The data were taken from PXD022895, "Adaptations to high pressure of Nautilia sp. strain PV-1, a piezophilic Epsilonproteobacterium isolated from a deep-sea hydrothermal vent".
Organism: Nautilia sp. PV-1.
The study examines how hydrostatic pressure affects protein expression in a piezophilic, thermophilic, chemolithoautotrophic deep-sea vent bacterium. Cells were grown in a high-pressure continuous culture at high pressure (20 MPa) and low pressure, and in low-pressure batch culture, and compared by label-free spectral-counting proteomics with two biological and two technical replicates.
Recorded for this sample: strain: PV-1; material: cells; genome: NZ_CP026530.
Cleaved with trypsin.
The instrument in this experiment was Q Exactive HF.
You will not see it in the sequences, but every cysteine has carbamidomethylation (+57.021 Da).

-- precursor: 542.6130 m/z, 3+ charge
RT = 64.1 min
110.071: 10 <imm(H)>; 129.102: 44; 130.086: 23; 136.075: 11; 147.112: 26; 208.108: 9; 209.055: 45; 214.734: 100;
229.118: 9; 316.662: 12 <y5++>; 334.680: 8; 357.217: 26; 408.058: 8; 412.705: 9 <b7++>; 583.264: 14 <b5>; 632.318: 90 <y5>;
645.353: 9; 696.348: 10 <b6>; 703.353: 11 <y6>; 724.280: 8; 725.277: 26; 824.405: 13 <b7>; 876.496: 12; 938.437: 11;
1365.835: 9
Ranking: {"IMHSNIQVAPTCVR": 0.90}
PTMs: only the fixed ones | Elemental formula: C68H116N22O20S2 | Theoretical neutral mass: 1624.8178 Da | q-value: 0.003 | Protein: Aspartate-semialdehyde dehydrogenase (asd, B9L8X2) | Precursor neutral mass: 1624.817 Da | Order not fixed by the main ion series: I1-N5, P10-R14